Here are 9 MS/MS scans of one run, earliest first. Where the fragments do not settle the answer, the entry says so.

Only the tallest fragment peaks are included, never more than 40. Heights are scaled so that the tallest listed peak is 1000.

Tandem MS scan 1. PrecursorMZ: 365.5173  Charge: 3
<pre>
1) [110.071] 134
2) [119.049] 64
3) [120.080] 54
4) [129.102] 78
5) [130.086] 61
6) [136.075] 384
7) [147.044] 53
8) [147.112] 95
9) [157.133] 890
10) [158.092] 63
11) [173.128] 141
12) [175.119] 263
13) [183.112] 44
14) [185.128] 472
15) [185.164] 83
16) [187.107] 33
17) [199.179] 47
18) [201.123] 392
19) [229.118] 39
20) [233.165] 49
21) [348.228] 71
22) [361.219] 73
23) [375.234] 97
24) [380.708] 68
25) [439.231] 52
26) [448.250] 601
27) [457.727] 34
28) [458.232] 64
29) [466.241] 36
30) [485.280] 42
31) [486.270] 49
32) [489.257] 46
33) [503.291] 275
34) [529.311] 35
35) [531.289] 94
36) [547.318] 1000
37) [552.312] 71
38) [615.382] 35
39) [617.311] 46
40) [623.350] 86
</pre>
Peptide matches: {"YGNHALTYR": 0.99}
Theoretical neutral mass: 1093.5305 Da; Error: -0.4 ppm; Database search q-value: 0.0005
Interpreted peaks:
<pre>
1) [110.071] 134 immonium H
2) [119.049] 64 ?
3) [120.080] 54 ?
4) [129.102] 78 ?
5) [130.086] 61 ?
6) [136.075] 384 immonium Y
7) [147.044] 53 ?
8) [147.112] 95 ?
9) [157.133] 890 ?
10) [158.092] 63 y1-NH3
11) [173.128] 141 ?
12) [175.119] 263 y1
13) [183.112] 44 ?
14) [185.128] 472 ?
15) [185.164] 83 ?
16) [187.107] 33 ?
17) [199.179] 47 ?
18) [201.123] 392 ?
19) [229.118] 39 ?
20) [233.165] 49 ?
21) [348.228] 71 ?
22) [361.219] 73 ?
23) [375.234] 97 ?
24) [380.708] 68 y6 2+
25) [439.231] 52 y3
26) [448.250] 601 ?
27) [457.727] 34 y8-NH3 2+
28) [458.232] 64 ?
29) [466.241] 36 y8 2+
30) [485.280] 42 ?
31) [486.270] 49 ?
32) [489.257] 46 ?
33) [503.291] 275 ?
34) [529.311] 35 ?
35) [531.289] 94 ?
36) [547.318] 1000 ?
37) [552.312] 71 y4
38) [615.382] 35 ?
39) [617.311] 46 ?
40) [623.350] 86 y5
</pre>

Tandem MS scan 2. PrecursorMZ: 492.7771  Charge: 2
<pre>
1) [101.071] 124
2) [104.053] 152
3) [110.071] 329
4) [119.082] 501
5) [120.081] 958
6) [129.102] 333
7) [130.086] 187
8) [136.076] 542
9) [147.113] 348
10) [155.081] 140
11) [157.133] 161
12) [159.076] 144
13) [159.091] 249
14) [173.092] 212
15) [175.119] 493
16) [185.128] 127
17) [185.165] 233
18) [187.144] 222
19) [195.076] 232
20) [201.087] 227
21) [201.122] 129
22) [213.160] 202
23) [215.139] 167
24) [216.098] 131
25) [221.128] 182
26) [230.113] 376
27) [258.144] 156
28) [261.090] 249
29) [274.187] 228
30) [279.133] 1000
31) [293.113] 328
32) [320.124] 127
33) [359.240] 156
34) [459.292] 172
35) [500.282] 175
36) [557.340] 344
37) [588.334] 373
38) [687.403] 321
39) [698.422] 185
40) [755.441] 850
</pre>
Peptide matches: {"TQGPEILAR": 0.99}
Theoretical neutral mass: 983.5400 Da; Error: -0.4 ppm; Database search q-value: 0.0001
Interpreted peaks:
<pre>
1) [101.071] 124 immonium Q
2) [104.053] 152 ?
3) [110.071] 329 ?
4) [119.082] 501 ?
5) [120.081] 958 ?
6) [129.102] 333 ?
7) [130.086] 187 ?
8) [136.076] 542 ?
9) [147.113] 348 ?
10) [155.081] 140 ?
11) [157.133] 161 ?
12) [159.076] 144 ?
13) [159.091] 249 ?
14) [173.092] 212 ?
15) [175.119] 493 y1
16) [185.128] 127 ?
17) [185.165] 233 ?
18) [187.144] 222 ?
19) [195.076] 232 ?
20) [201.087] 227 ?
21) [201.122] 129 ?
22) [213.160] 202 ?
23) [215.139] 167 ?
24) [216.098] 131 ?
25) [221.128] 182 ?
26) [230.113] 376 b2
27) [258.144] 156 ?
28) [261.090] 249 ?
29) [274.187] 228 ?
30) [279.133] 1000 ?
31) [293.113] 328 ?
32) [320.124] 127 ?
33) [359.240] 156 y3
34) [459.292] 172 ?
35) [500.282] 175 ?
36) [557.340] 344 ?
37) [588.334] 373 ?
38) [687.403] 321 ?
39) [698.422] 185 y6
40) [755.441] 850 y7
</pre>

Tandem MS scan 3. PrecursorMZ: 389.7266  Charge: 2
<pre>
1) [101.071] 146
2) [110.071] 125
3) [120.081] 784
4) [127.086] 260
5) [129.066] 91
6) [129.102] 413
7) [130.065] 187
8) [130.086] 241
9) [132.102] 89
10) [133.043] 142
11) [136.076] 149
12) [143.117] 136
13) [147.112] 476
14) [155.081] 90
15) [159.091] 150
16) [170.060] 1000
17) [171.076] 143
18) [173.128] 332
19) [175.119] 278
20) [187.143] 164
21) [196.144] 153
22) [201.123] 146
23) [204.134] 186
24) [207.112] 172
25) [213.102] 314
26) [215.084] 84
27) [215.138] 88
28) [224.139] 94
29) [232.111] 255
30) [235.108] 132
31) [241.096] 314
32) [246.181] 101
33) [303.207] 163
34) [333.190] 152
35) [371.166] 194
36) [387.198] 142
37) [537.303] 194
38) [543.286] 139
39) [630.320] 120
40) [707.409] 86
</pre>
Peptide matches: {"AGLSFVGK": 0.99}
Theoretical neutral mass: 777.4385 Da; Error: +0.2 ppm; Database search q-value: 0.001
Interpreted peaks:
<pre>
1) [101.071] 146 a2
2) [110.071] 125 ?
3) [120.081] 784 immonium F
4) [127.086] 260 ?
5) [129.066] 91 b2
6) [129.102] 413 y1-H2O
7) [130.065] 187 ?
8) [130.086] 241 y1-NH3
9) [132.102] 89 ?
10) [133.043] 142 ?
11) [136.076] 149 ?
12) [143.117] 136 ?
13) [147.112] 476 y1
14) [155.081] 90 ?
15) [159.091] 150 ?
16) [170.060] 1000 ?
17) [171.076] 143 ?
18) [173.128] 332 ?
19) [175.119] 278 ?
20) [187.143] 164 ?
21) [196.144] 153 ?
22) [201.123] 146 ?
23) [204.134] 186 y2
24) [207.112] 172 ?
25) [213.102] 314 ?
26) [215.084] 84 ?
27) [215.138] 88 ?
28) [224.139] 94 b3-H2O
29) [232.111] 255 ?
30) [235.108] 132 ?
31) [241.096] 314 ?
32) [246.181] 101 ?
33) [303.207] 163 ?
34) [333.190] 152 ?
35) [371.166] 194 ?
36) [387.198] 142 ?
37) [537.303] 194 y5
38) [543.286] 139 ?
39) [630.320] 120 ?
40) [707.409] 86 y7
</pre>

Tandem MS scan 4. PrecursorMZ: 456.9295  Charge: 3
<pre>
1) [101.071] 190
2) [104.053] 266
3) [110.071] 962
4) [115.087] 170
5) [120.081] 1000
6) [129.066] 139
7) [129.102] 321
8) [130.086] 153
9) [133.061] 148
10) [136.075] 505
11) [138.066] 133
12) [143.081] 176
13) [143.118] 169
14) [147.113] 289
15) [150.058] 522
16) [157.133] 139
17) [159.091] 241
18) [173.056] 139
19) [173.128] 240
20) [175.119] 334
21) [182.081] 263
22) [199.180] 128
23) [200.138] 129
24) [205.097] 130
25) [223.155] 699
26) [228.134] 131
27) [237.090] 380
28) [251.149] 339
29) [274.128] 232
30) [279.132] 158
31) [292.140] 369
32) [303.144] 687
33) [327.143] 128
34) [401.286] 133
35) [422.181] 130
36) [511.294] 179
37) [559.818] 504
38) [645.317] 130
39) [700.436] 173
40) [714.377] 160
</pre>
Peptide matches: {"HIPPSHALDLIR": 0.85}
Theoretical neutral mass: 1367.7674 Da; Error: -0.5 ppm; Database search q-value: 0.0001
Interpreted peaks:
<pre>
1) [101.071] 190 ?
2) [104.053] 266 ?
3) [110.071] 962 immonium H
4) [115.087] 170 ?
5) [120.081] 1000 ?
6) [129.066] 139 ?
7) [129.102] 321 ?
8) [130.086] 153 ?
9) [133.061] 148 ?
10) [136.075] 505 ?
11) [138.066] 133 ?
12) [143.081] 176 ?
13) [143.118] 169 ?
14) [147.113] 289 ?
15) [150.058] 522 ?
16) [157.133] 139 ?
17) [159.091] 241 ?
18) [173.056] 139 ?
19) [173.128] 240 ?
20) [175.119] 334 y1
21) [182.081] 263 ?
22) [199.180] 128 ?
23) [200.138] 129 ?
24) [205.097] 130 ?
25) [223.155] 699 a2
26) [228.134] 131 ?
27) [237.090] 380 ?
28) [251.149] 339 b2
29) [274.128] 232 ?
30) [279.132] 158 ?
31) [292.140] 369 ?
32) [303.144] 687 ?
33) [327.143] 128 ?
34) [401.286] 133 y3
35) [422.181] 130 ?
36) [511.294] 179 y9 2+
37) [559.818] 504 y10 2+
38) [645.317] 130 ?
39) [700.436] 173 y6
40) [714.377] 160 ?
</pre>

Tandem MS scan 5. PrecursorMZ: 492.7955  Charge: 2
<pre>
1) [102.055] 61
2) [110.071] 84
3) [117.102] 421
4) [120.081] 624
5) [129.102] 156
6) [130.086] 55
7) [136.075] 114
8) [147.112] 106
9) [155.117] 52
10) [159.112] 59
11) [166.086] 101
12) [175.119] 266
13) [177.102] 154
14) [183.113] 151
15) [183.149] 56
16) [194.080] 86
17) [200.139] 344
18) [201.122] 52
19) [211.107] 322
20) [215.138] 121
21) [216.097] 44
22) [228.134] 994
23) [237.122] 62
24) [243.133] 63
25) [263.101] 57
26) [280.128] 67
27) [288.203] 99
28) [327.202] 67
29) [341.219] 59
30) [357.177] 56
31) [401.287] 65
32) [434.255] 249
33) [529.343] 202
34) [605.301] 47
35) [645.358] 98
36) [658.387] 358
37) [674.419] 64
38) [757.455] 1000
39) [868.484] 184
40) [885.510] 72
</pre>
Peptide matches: {"VQVEQLIR": 0.99}
Theoretical neutral mass: 983.5764 Da; Error: +0.1 ppm; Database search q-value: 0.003
Interpreted peaks:
<pre>
1) [102.055] 61 immonium E
2) [110.071] 84 ?
3) [117.102] 421 ?
4) [120.081] 624 ?
5) [129.102] 156 ?
6) [130.086] 55 ?
7) [136.075] 114 ?
8) [147.112] 106 ?
9) [155.117] 52 ?
10) [159.112] 59 ?
11) [166.086] 101 ?
12) [175.119] 266 y1
13) [177.102] 154 ?
14) [183.113] 151 ?
15) [183.149] 56 ?
16) [194.080] 86 ?
17) [200.139] 344 a2
18) [201.122] 52 ?
19) [211.107] 322 b2-NH3
20) [215.138] 121 ?
21) [216.097] 44 ?
22) [228.134] 994 b2
23) [237.122] 62 ?
24) [243.133] 63 ?
25) [263.101] 57 ?
26) [280.128] 67 ?
27) [288.203] 99 y2
28) [327.202] 67 b3
29) [341.219] 59 ?
30) [357.177] 56 int(QVE)
31) [401.287] 65 y3
32) [434.255] 249 y7-H2O 2+
33) [529.343] 202 y4
34) [605.301] 47 ?
35) [645.358] 98 ?
36) [658.387] 358 y5
37) [674.419] 64 ?
38) [757.455] 1000 y6
39) [868.484] 184 y7-NH3
40) [885.510] 72 y7
</pre>

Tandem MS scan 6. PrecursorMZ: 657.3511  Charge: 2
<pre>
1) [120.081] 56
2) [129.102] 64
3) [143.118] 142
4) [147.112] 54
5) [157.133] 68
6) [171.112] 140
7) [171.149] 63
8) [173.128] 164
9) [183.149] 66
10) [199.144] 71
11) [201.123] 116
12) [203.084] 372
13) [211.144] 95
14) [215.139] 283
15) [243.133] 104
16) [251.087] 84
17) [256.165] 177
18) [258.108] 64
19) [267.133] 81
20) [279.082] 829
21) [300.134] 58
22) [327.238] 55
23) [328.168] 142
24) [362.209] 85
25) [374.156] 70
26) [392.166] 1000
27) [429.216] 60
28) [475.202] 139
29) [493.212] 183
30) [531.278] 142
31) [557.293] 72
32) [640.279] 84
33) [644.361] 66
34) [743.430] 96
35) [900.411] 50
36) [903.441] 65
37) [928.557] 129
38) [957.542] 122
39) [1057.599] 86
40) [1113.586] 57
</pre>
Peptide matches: {"TVPLIEDEIER": 0.60}
Interpreted peaks:
<pre>
1) [120.081] 56 ?
2) [129.102] 64 ?
3) [143.118] 142 ?
4) [147.112] 54 ?
5) [157.133] 68 ?
6) [171.112] 140 ?
7) [171.149] 63 ?
8) [173.128] 164 a2
9) [183.149] 66 ?
10) [199.144] 71 ?
11) [201.123] 116 b2
12) [203.084] 372 ?
13) [211.144] 95 ?
14) [215.139] 283 ?
15) [243.133] 104 ?
16) [251.087] 84 ?
17) [256.165] 177 ?
18) [258.108] 64 ?
19) [267.133] 81 ?
20) [279.082] 829 ?
21) [300.134] 58 ?
22) [327.238] 55 ?
23) [328.168] 142 ?
24) [362.209] 85 ?
25) [374.156] 70 ?
26) [392.166] 1000 ?
27) [429.216] 60 ?
28) [475.202] 139 ?
29) [493.212] 183 ?
30) [531.278] 142 ?
31) [557.293] 72 y9 2+
32) [640.279] 84 ?
33) [644.361] 66 ?
34) [743.430] 96 ?
35) [900.411] 50 ?
36) [903.441] 65 y7
37) [928.557] 129 ?
38) [957.542] 122 ?
39) [1057.599] 86 ?
40) [1113.586] 57 y9
</pre>

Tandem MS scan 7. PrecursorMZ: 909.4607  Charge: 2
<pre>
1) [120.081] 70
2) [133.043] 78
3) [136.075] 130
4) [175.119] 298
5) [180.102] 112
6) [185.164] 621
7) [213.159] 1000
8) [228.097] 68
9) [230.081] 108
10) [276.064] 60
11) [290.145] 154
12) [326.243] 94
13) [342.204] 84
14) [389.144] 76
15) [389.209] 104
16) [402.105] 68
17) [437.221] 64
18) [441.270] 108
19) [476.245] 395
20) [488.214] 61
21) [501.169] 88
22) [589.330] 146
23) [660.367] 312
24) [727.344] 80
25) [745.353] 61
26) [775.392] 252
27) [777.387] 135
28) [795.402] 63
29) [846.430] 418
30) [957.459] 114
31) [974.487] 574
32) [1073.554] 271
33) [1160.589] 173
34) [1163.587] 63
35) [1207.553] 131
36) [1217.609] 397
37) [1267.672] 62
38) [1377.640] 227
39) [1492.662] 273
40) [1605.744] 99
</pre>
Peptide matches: {"VLLDC(+57.02)GSVQADALSVDR": 0.99}
Theoretical neutral mass: 1816.8989 Da; Error: +4.4 ppm; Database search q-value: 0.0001
Interpreted peaks:
<pre>
1) [120.081] 70 ?
2) [133.043] 78 immonium C(cam)
3) [136.075] 130 ?
4) [175.119] 298 y1
5) [180.102] 112 ?
6) [185.164] 621 a2
7) [213.159] 1000 b2
8) [228.097] 68 ?
9) [230.081] 108 ?
10) [276.064] 60 int(DC(+57.02))
11) [290.145] 154 y2
12) [326.243] 94 b3
13) [342.204] 84 int(LLD)
14) [389.144] 76 ?
15) [389.209] 104 y3
16) [402.105] 68 ?
17) [437.221] 64 ?
18) [441.270] 108 b4
19) [476.245] 395 y4
20) [488.214] 61 ?
21) [501.169] 88 ?
22) [589.330] 146 y5
23) [660.367] 312 y6
24) [727.344] 80 b7-H2O
25) [745.353] 61 b7
26) [775.392] 252 y7
27) [777.387] 135 ?
28) [795.402] 63 ?
29) [846.430] 418 y8
30) [957.459] 114 y9-NH3
31) [974.487] 574 y9
32) [1073.554] 271 y10
33) [1160.589] 173 y11
34) [1163.587] 63 ?
35) [1207.553] 131 ?
36) [1217.609] 397 y12
37) [1267.672] 62 ?
38) [1377.640] 227 y13
39) [1492.662] 273 y14
40) [1605.744] 99 y15
</pre>

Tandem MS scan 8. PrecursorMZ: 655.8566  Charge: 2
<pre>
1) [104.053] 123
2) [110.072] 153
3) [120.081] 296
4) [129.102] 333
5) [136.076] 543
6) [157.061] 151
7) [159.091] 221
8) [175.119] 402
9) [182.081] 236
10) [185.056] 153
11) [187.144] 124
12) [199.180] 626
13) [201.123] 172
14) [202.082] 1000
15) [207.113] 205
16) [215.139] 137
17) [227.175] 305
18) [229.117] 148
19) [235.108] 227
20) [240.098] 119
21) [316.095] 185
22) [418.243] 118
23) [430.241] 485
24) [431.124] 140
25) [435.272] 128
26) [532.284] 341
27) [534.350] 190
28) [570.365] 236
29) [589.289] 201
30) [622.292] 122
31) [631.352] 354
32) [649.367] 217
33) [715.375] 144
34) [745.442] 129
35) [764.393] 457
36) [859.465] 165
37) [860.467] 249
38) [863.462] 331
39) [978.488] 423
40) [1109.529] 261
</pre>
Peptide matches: {"FGFMVESLKPR": 0.55, "VEFRFTNLQR picked at isotope +1": 0.10}
Interpreted peaks (top candidate):
<pre>
1) [104.053] 123 immonium M
2) [110.072] 153 ?
3) [120.081] 296 immonium F
4) [129.102] 333 ?
5) [136.076] 543 ?
6) [157.061] 151 ?
7) [159.091] 221 ?
8) [175.119] 402 y1
9) [182.081] 236 ?
10) [185.056] 153 ?
11) [187.144] 124 ?
12) [199.180] 626 ?
13) [201.123] 172 ?
14) [202.082] 1000 ?
15) [207.113] 205 ?
16) [215.139] 137 ?
17) [227.175] 305 ?
18) [229.117] 148 ?
19) [235.108] 227 ?
20) [240.098] 119 ?
21) [316.095] 185 ?
22) [418.243] 118 ?
23) [430.241] 485 ?
24) [431.124] 140 ?
25) [435.272] 128 ?
26) [532.284] 341 ?
27) [534.350] 190 ?
28) [570.365] 236 ?
29) [589.289] 201 ?
30) [622.292] 122 ?
31) [631.352] 354 ?
32) [649.367] 217 ?
33) [715.375] 144 ?
34) [745.442] 129 ?
35) [764.393] 457 ?
36) [859.465] 165 ?
37) [860.467] 249 ?
38) [863.462] 331 ?
39) [978.488] 423 ?
40) [1109.529] 261 ?
</pre>
Apparently also in the isolation window: SNMDVDDVFLR [z=2] - b2 (202.082) | y3 (435.272) | y5 (649.367) | y6 (764.393) | y7 (863.462) | y8 (978.488) | y9 (1109.529)

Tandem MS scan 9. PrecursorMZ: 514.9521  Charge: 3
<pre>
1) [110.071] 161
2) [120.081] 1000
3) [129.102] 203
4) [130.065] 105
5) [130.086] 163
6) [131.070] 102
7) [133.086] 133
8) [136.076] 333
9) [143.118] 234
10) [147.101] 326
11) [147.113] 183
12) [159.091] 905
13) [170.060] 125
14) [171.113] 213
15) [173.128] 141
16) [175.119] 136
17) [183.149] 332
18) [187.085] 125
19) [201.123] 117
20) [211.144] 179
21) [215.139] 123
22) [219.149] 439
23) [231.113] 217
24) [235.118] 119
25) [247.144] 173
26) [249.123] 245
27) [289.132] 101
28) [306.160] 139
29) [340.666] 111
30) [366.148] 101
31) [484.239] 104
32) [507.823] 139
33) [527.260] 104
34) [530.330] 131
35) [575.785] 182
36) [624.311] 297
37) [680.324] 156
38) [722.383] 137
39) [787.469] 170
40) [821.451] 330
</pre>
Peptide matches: {"VFVWSHLTTLPSR": 0.90}
Theoretical neutral mass: 1541.8354 Da; Error: -0.6 ppm; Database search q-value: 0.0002; Organism: Arabidopsis thaliana
Interpreted peaks:
<pre>
1) [110.071] 161 immonium H
2) [120.081] 1000 immonium F
3) [129.102] 203 ?
4) [130.065] 105 ?
5) [130.086] 163 ?
6) [131.070] 102 ?
7) [133.086] 133 ?
8) [136.076] 333 ?
9) [143.118] 234 ?
10) [147.101] 326 ?
11) [147.113] 183 ?
12) [159.091] 905 immonium W
13) [170.060] 125 ?
14) [171.113] 213 ?
15) [173.128] 141 ?
16) [175.119] 136 y1
17) [183.149] 332 ?
18) [187.085] 125 ?
19) [201.123] 117 ?
20) [211.144] 179 ?
21) [215.139] 123 ?
22) [219.149] 439 a2
23) [231.113] 217 ?
24) [235.118] 119 ?
25) [247.144] 173 b2
26) [249.123] 245 ?
27) [289.132] 101 ?
28) [306.160] 139 ?
29) [340.666] 111 ?
30) [366.148] 101 ?
31) [484.239] 104 ?
32) [507.823] 139 ?
33) [527.260] 104 ?
34) [530.330] 131 ?
35) [575.785] 182 ?
36) [624.311] 297 ?
37) [680.324] 156 ?
38) [722.383] 137 y12 2+
39) [787.469] 170 y7
40) [821.451] 330 ?
</pre>

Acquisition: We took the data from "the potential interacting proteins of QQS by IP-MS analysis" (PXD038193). Species sampled: Arabidopsis thaliana. Conditions of this sample: material: anthers; time: flower stage 12-15; genotype: wild type; extract: anti-FLAG immunoprecipitation. Peptides were generated by digestion with trypsin. Fragmentation by HCD; spectra measured on LTQ.